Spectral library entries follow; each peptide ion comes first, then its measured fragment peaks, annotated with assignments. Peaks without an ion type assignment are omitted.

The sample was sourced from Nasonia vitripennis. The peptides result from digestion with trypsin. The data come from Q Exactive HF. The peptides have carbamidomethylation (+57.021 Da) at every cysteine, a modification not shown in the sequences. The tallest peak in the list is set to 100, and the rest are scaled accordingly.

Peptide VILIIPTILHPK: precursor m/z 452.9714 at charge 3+
(185.165 100) = a2, (227.175 87) = IL internal, (199.180 74) = IL-28 internal, (805.492 65) = y7, (403.250 45) = y7^2,
(213.160 42) = b2, (326.243 27) = b3, (562.335 26) = PTILH internal, (244.165 21) = y2, (129.102 16) = y1-18,
(787.481 16) = y7-18, (708.439 15) = y6, (340.259 14) = ILI internal, (607.394 13) = y5, (147.112 12) = y1,
(381.224 12) = y3, (918.575 10) = y8, (494.305 10) = y4, (459.792 10) = y8^2, (110.071 10) = imm. H,
(439.326 9) = b4, (235.118 6) = HP internal, (251.149 6) = LH internal, (425.272 6) = IIPT internal, (394.243 5) = y7-18^2,
(171.112 5) = PT-28 internal, (199.107 5) = PT internal, (312.189 5) = IPT internal, (130.086 4) = y1-17, (552.406 3) = b5,
(294.180 3) = IPT-18 internal, (411.330 2) = a4, (465.284 2) = TILH internal, (900.562 2) = y8-18
Estimated probability: 0.99

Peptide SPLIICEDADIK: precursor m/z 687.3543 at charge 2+
(298.176 100) = b3, (963.443 81) = y8, (129.102 62) = y1-18, (185.092 42) = b2, (850.357 42) = y7,
(1076.530 37) = y9, (411.260 34) = b4, (157.097 31) = a2, (199.180 29) = LI-28 internal, (147.112 28) = y1,
(183.149 28) = PL-28 internal, (260.197 27) = y2, (211.144 22) = PL internal, (383.265 22) = a4, (1189.609 16) = y10,
(446.260 16) = y4, (280.165 13) = b3-18, (130.086 12) = y1-17, (690.334 12) = y6, (227.176 12) = LI internal,
(324.228 11) = PLI internal, (524.341 10) = b5, (561.285 8) = y5, (375.223 7) = y3, (274.120 7) = IC internal,
(643.835 6) = y11^2, (393.248 6) = b4-18
Estimated probability: 0.99

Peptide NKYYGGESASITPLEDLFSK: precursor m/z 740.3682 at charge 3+
(948.503 100) = y8, (1049.550 39) = y9, (474.755 33) = y8^2, (1039.449 23) = b10-18, (1057.470 18) = b10,
(738.367 17) = y6, (211.144 16) = PL internal, (183.149 14) = PL-28 internal, (851.448 13) = y7, (525.279 12) = y9^2,
(520.226 11) = b10-18^2, (970.424 10) = b9, (812.353 10) = b7, (854.398 9) = b16-18^2, (494.297 9) = y4,
(1170.537 9) = b11, (569.271 9) = b4, (243.147 8) = b2, (226.118 8) = b2-17, (455.213 8) = PLED internal,
(1249.670 8) = y11, (609.323 8) = y5, (201.123 7) = SI internal, (1162.624 7) = y10, (636.299 7) = b12^2,
(406.209 6) = b3, (215.139 6) = IT internal, (715.365 6) = PLEDLF internal, (381.211 6) = y3, (173.129 6) = SI-28 internal,
(899.386 6) = b8, (234.147 5) = y2, (340.188 5) = PLE internal, (1271.589 5) = b12
Estimated probability: 0.99

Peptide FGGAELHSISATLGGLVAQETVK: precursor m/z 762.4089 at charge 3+
(1001.561 100) = y10, (675.366 78) = y6, (774.434 74) = y7, (944.537 37) = y9, (1153.564 33) = b12-18,
(228.134 23) = LGG internal, (201.123 22) = SI internal, (1171.573 22) = b12, (604.327 21) = y5, (1398.703 19) = b15,
(912.461 18) = b9, (577.285 18) = b12-18^2, (1070.532 16) = b11, (1114.640 14) = y11, (347.229 13) = y3,
(1052.515 13) = b11-18, (587.295 13) = y5-17, (476.271 13) = y4, (887.525 13) = y8, (1069.557 12) = y22^2,
(894.452 12) = b9-18, (215.139 11) = TL internal, (187.143 11) = TL-28 internal, (999.487 10) = b10, (586.292 10) = b12^2,
(712.336 9) = b7, (690.850 9) = b15-18^2, (327.202 9) = GGLV internal, (799.365 9) = b8, (841.443 9) = b18^2,
(699.858 8) = b15^2, (662.340 8) = b14-18^2, (183.113 8) = SI-18 internal
Estimated probability: 0.99

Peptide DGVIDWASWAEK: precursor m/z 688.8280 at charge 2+
(272.123 100) = b3, (992.444 78) = y8, (1105.527 62) = y9, (877.416 46) = y7, (244.129 42) = a3,
(691.340 36) = y6, (129.102 33) = y1-18, (620.302 32) = y5, (173.056 24) = b2, (347.191 22) = y3,
(147.113 19) = y1, (533.271 18) = y4, (159.091 17) = imm. W, (185.165 14) = VI-28 internal, (130.086 11) = y1-17,
(201.123 9) = ID-28 internal, (157.097 9) = GV internal, (229.118 9) = ID internal, (258.145 7) = y2-18, (276.155 7) = y2,
(213.159 6) = VI internal, (385.205 6) = b4, (102.055 5) = imm. E, (159.077 3) = AS internal, (274.118 3) = SW internal,
(302.112 3) = DW internal, (145.061 3) = a2, (500.230 3) = b5
Estimated probability: 0.99